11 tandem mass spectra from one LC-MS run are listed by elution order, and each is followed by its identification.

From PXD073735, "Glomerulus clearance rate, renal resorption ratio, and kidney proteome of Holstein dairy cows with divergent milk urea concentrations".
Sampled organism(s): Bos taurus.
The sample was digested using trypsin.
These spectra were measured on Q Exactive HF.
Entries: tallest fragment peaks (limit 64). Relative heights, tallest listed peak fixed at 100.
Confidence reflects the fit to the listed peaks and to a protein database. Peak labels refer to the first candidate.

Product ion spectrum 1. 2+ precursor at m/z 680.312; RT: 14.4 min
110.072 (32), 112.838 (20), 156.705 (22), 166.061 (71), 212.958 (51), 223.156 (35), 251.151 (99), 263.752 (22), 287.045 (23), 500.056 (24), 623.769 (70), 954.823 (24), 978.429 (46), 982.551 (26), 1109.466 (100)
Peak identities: 978.429 y9; 1109.466 y10 +M; 623.769 y11(2+) +H; 251.151 b2 +IH; 223.156 a2; 110.072 immonium H
Top hit: IHMGNC[+71.0371]AENTAK
Confidence in the match: 90%
Cleavages seen: 3 of 11 | Source protein: Acetyl-CoA acetyltransferase, mitochondrial (ACAT1, Q29RZ0) | Protein's organism: Bos taurus | Order not shown by the fragments: G4-K12

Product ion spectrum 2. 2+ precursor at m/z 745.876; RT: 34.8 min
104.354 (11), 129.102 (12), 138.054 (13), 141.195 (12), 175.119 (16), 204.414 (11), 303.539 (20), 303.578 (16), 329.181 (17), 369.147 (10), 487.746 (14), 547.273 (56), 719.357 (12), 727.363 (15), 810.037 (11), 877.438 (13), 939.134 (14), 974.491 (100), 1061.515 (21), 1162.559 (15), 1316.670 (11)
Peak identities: 175.119 y1 +R; 719.357 y7; 877.438 y9 +SA; 974.491 y10 +P; 487.746 y10(2+); 1061.515 y11 +S; 1162.559 y12 +T; 329.181 b4
Top hit: AGLSTSPSAVASASER
Confidence in the match: 90%
Cleavages seen: 6 of 15 | Source protein: HECT-type E3 ubiquitin transferase (HERC1, F1MNS0) | Protein's organism: Bos taurus | Order not shown by the fragments: A1-S4, S8-A9, V10-E15

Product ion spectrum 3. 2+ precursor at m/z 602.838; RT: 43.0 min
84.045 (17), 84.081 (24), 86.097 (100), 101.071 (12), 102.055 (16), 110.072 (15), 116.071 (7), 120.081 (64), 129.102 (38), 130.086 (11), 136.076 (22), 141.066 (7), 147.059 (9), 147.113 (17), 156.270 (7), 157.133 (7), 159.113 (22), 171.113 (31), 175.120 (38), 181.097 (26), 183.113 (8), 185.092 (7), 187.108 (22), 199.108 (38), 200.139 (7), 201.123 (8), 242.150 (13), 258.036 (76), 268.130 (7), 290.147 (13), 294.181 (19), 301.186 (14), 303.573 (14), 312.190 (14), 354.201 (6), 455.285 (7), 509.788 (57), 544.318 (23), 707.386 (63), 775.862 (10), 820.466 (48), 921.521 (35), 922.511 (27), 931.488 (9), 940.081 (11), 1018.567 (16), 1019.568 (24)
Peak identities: 175.120 y1 +R; 544.318 y4 +QQL; 707.386 y5 +Y; 354.201 y5(2+); 820.466 y6 +L; 921.521 y7 +T; 1018.567 y8 +P; 509.788 y8(2+); 187.108 b2 +VS; 159.113 a2; 171.113 PT-CO internal; 181.097 PT-H2O internal; 185.092 SP internal; 199.108 PT internal; 242.150 QL internal; 294.181 PTL-H2O internal; 312.190 PTL internal; 84.045 immonium Q-NH3; 86.097 immonium L/I; 101.071 immonium Q; 136.076 immonium Y
Top hit: VSPTLYQQLR
Confidence in the match: 99%
Cleavages seen: 6 of 9 | Source protein: Cullin 4A (CUL4A, F1N3S4) | Protein's organism: Bos taurus | Order not shown by the fragments: V1-S2, Q7-L9

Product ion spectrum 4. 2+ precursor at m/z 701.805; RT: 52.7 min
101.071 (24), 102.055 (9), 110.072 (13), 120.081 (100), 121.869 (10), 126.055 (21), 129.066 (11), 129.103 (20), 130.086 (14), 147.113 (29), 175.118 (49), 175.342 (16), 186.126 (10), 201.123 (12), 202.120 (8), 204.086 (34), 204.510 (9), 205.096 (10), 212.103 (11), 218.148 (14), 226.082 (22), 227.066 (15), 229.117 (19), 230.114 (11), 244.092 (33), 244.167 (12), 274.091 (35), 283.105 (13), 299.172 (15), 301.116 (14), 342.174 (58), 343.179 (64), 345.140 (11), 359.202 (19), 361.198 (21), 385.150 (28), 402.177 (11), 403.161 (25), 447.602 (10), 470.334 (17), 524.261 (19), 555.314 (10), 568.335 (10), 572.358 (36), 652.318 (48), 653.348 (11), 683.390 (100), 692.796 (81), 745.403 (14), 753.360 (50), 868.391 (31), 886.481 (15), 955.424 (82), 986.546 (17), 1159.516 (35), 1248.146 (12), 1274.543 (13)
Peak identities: 175.118 y1 +R; 361.198 y2 +W; 524.261 y3 +Y; 652.318 y5 +GA; 753.360 y6 +T; 868.391 y7 +D; 955.424 y8 +S; 1159.516 y10 +GF; 1274.543 y11 +D; 244.092 b2 +QD; 301.116 b3 +G; 226.082 b2-H2O; 227.066 b2-NH3; 283.105 b3-H2O; 101.071 a1; 692.796 precursor-H2O(2+); 129.066 GA internal; 205.096 GF internal; 212.103 TGA-H2O internal; 230.114 TGA internal; 345.140 DTGA internal; 120.081 immonium F
Top hit: QDGFSDTGAYWR
Confidence in the match: 99%
Cleavages seen: 10 of 11 | Source protein: Angiotensin-converting enzyme (ACE, P12820) | Protein's organism: Bos taurus | Order not shown by the fragments: G8-A9

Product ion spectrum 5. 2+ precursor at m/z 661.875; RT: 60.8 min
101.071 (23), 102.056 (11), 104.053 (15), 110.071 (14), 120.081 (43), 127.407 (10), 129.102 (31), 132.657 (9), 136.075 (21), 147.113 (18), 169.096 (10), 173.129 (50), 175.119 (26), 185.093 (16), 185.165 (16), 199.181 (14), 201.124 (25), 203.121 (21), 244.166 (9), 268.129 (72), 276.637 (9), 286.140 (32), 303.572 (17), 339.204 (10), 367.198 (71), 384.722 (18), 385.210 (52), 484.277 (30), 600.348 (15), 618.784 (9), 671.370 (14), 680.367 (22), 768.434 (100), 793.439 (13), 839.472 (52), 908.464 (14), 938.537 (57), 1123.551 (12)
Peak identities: 175.119 y1 +R; 768.434 y8; 384.722 y8(2+); 839.472 y9 +A; 938.537 y10 +V; 185.093 b2 +[+42.0106]-AA; 286.140 b3 +T; 385.210 b4 +V; 484.277 b5 +V; 268.129 b3-H2O; 367.198 b4-H2O; 169.096 AP internal; 173.129 TV-CO internal; 201.124 TV internal; 339.204 PGAL internal
Top hit: [+42.0106]-AATVVAPPGALASR
Confidence in the match: 90%
Cleavages seen: 6 of 13 | Source protein: Translation initiation factor eIF2B subunit epsilon (EIF2B5, E1BPB3) | Protein's organism: Bos taurus | Order not shown by the fragments: A1-A2, P7-S13

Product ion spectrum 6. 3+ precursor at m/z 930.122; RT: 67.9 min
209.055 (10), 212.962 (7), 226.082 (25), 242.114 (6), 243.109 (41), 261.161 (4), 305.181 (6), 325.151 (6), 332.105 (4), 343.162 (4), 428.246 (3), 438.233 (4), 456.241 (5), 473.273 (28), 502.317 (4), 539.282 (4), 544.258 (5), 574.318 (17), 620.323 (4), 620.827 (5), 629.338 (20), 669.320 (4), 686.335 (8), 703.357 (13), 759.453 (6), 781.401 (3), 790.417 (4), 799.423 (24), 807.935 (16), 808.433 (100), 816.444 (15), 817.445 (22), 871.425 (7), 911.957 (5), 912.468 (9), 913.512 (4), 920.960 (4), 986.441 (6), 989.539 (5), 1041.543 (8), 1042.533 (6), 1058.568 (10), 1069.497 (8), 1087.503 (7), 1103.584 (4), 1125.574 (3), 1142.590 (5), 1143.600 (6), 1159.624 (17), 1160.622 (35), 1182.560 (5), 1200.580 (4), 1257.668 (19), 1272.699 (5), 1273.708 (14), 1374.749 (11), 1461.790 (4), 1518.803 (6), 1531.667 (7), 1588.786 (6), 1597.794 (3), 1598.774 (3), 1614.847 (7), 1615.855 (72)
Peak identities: 502.317 y4; 759.453 y7 +SGI; 989.539 y9 +TE; 1103.584 y10 +N; 1160.622 y11 +G; 1257.668 y12 +P; 629.338 y12(2+); 1588.786 y15 +SED; 871.425 b7; 986.441 b8 +D; 1087.503 b9 +T; 544.258 b9(2+); 1200.580 b10 +I; 1531.667 b13 +SED; 1142.590 y11-H2O; 1143.600 y11-NH3; 620.323 y12-H2O(2+); 620.827 y12-NH3(2+); 1069.497 b9-H2O; 1182.560 b10-H2O; 332.105 SED internal
Top hit: LEHYTNIDTISEDPGNTESGILELK
Confidence in the match: 90%
Cleavages seen: 10 of 24 | Source protein: Cytoplasmic dynein 2 heavy chain 1 (DYNC2H1, A0AAA9TWT4) | Protein's organism: Bos taurus | Order not shown by the fragments: L1-I7, S11-D13, T17-E18, S19-I21, L22-K25
Probably co-isolated: NQPGSTLTEILETPASAK (2+), giving 243.109 b2; 305.181 y3; 574.318 y6; 703.357 y7; 816.444 y8; 1058.568 y10; 1272.699 y12; 1614.847 y16

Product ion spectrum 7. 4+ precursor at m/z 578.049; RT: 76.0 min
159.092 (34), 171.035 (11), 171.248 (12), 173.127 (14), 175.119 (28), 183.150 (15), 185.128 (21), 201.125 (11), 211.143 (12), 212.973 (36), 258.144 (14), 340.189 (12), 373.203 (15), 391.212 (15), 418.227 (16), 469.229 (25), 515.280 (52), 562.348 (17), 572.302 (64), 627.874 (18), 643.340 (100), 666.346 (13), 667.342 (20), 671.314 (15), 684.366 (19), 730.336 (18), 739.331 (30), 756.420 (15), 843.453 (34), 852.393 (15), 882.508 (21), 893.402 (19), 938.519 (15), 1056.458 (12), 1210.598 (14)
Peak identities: 418.227 y4; 515.280 y5 +P; 258.144 y5(2+); 572.302 y6 +G; 643.340 y7 +A; 756.420 y8 +L; 843.453 y9 +S; 185.128 b2 +LA; 684.366 b7; 667.342 b7-NH3; 183.150 LP-CO internal; 211.143 LP internal; 469.229 PLEE internal; 159.092 immonium W
Top hit: LASQGNLPLEEWQSLAGPPSSK
Confidence in the match: 90%
Cleavages seen: 8 of 21 | Source protein: Peroxisomal bifunctional enzyme (EHHADH, A0AAA9SND8) | Protein's organism: Bos taurus | Order not shown by the fragments: L1-A2, S3-L7, P8-Q13, P19-K22

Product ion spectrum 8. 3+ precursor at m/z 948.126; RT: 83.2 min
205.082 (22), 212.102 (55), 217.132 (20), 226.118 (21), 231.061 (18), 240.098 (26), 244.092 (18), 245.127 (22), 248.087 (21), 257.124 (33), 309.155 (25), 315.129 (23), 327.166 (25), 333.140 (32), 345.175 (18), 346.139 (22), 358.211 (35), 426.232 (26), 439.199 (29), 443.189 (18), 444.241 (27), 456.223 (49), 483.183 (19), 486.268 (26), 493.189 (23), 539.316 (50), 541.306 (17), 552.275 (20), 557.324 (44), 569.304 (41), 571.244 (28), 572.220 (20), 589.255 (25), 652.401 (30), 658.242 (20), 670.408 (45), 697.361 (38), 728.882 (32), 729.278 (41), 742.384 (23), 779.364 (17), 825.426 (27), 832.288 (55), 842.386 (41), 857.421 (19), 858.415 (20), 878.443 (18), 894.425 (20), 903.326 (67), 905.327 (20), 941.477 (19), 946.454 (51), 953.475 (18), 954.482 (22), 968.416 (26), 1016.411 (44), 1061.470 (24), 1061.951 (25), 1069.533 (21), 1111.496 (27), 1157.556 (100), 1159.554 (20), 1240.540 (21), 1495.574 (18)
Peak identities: 205.082 y2 +DA; 333.140 y3 +Q; 589.255 y5 +QQ; 946.454 y8 +PFI; 1157.556 y10 +PN; 345.175 b4; 444.241 b5 +V; 557.324 b6 +L; 670.408 b7 +I; 315.129 y3-H2O; 443.189 y4-H2O; 571.244 y5-H2O; 572.220 y5-NH3; 327.166 b4-H2O; 426.232 b5-H2O; 539.316 b6-H2O; 652.401 b7-H2O; 309.155 PNP internal; 358.211 PFI internal; 456.223 PNPF internal; 486.268 PFIQ internal; 569.304 PNPFI internal; 658.242 PQDGME internal; 697.361 PNPFIQ internal; 742.384 PFIQQQ internal
Top hit: GTSVVLIC[+71.0371]PQDGMEAIPNPFIQQQDA
Confidence in the match: 90%
Cleavages seen: 9 of 25 | Source protein: LSM7 homolog, U6 small nuclear RNA and mRNA degradation associated (LSM7, F1N6T3) | Protein's organism: Bos taurus | Order not shown by the fragments: G1-V4, C8-I16, P17-N18, P19-I21, D25-A26

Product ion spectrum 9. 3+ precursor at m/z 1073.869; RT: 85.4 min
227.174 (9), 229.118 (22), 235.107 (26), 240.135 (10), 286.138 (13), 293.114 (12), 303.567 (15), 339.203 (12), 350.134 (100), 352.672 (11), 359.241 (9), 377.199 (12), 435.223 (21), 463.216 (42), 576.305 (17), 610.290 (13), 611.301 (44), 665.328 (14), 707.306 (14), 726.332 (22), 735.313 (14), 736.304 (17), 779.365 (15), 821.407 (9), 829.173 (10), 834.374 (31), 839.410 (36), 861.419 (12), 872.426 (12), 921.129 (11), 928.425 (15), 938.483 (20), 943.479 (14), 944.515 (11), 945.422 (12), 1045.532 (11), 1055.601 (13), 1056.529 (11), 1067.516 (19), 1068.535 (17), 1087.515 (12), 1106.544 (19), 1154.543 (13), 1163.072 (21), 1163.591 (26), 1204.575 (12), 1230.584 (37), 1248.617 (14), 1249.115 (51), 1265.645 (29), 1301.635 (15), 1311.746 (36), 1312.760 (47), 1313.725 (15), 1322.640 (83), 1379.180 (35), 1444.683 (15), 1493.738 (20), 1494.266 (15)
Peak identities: 377.199 y3 +TEK; 611.301 y5 +SF; 726.332 y6 +D; 839.410 y7 +L; 938.483 y8 +V; 1067.516 y9 +E; 1230.584 y10 +Y; 1106.544 y19(2+); 1163.072 y20(2+) +I; 1249.115 y22(2+) +GD; 1322.640 y23(2+) +F; 1379.180 y24(2+) +L; 235.107 b2 +AY; 350.134 b3 +D; 463.216 b4 +I; 576.305 b5 +L; 1265.645 b11; 821.407 y7-H2O; 1248.617 b11-NH3; 872.426 b16-H2O(2+); 435.223 a4; 227.174 IL internal; 229.118 DI internal; 286.138 GDI internal; 293.114 YE internal
Top hit: AYDILFGDITRPAQAEDLYEVLDSFTEK
Confidence in the match: 90%
Cleavages seen: 15 of 27 | Source protein: SH3 domain-containing YSC84-like protein 1 (SH3YL1, Q3SZ01) | Protein's organism: Bos taurus | Order not shown by the fragments: A1-Y2, G7-D8, T10-R11, P12-L18, S24-F25, T26-K28

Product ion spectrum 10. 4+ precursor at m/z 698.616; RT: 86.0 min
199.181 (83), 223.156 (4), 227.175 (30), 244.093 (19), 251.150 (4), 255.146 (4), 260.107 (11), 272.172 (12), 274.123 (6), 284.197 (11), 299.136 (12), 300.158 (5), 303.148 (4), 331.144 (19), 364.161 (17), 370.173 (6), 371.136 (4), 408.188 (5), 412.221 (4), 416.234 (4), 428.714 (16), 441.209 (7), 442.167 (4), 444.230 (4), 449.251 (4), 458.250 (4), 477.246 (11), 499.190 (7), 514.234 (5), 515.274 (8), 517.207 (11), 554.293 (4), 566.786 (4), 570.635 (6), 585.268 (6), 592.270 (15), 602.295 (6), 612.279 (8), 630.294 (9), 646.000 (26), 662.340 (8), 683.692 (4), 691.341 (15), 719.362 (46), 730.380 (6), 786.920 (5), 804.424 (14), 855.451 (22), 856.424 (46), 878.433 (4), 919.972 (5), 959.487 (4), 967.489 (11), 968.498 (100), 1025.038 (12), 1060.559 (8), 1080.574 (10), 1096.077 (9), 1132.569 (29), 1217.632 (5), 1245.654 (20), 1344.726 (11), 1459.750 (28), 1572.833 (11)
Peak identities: 272.172 y2 +PR; 458.250 y3 +W; 515.274 y4 +G; 662.340 y5 +F; 719.362 y6 +G; 856.424 y7 +H; 428.714 y7(2+); 1132.569 y9 +YL; 566.786 y9(2+); 1245.654 y10 +I; 1344.726 y11 +V; 1459.750 y12 +D; 730.380 y12(2+); 1572.833 y13 +I; 786.920 y13(2+); 855.451 y14(2+) +H; 570.635 y14(3+); 919.972 y15(2+) +E; 646.000 y16(3+) +P; 1025.038 y17(2+) +I; 683.692 y17(3+); 1060.559 y18(2+) +A; 1096.077 y19(2+) +A; 227.175 b2 +IL; 284.197 b3 +G; 255.146 y2-NH3; 959.487 y16-H2O(2+); 199.181 a2; 223.156 HI-CO internal; 244.093 GEG internal; 251.150 HI internal; 260.107 GMA internal; 274.123 MAA internal; 300.158 LGE internal; 331.144 GMAA internal; 364.161 PEH internal; 477.246 IPEH internal; 592.270 PEHID internal; 691.341 PEHIDV internal
Top hit: ILGEGMAAIPEHIDVIYLHGFGWPR
Confidence in the match: 99%
Cleavages seen: 19 of 24 | Source protein: Peroxisomal bifunctional enzyme (EHHADH, A0AAA9SND8) | Protein's organism: Bos taurus | Order not shown by the fragments: E4-M6, Y17-L18, P24-R25

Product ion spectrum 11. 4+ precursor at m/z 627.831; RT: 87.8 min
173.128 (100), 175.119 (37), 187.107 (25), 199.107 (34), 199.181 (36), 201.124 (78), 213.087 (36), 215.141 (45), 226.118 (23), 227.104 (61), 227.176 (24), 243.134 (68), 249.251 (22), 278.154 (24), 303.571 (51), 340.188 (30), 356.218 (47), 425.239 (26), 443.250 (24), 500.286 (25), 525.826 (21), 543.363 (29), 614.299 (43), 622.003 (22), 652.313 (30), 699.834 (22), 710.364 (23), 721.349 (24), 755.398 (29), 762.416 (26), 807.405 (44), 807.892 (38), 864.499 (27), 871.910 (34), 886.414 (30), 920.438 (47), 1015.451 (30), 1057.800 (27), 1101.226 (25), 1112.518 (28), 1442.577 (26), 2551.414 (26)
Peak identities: 278.154 y2 +MK; 652.313 y5 +SC[+71.0371]L; 886.414 y7 +AY; 1015.451 y8 +E; 807.405 y13(2+); 871.910 y14(2+) +E; 920.438 y15(2+) +P; 201.124 b2 +SL; 443.250 b4 +LE; 425.239 b4-H2O; 173.128 a2; 340.188 IPE internal; 356.218 LLE internal
Top hit: SLLELIPELIDKEEAYSC[+71.0371]LMK
Confidence in the match: 90%
Cleavages seen: 9 of 20 | Source protein: Leucine-rich PPR motif-containing protein, mitochondrial (LRPPRC, A0AAA9SR44) | Protein's organism: Bos taurus | Order not shown by the fragments: S1-L2, L3-E4, L9-E13, A15-Y16, S17-L19, M20-K21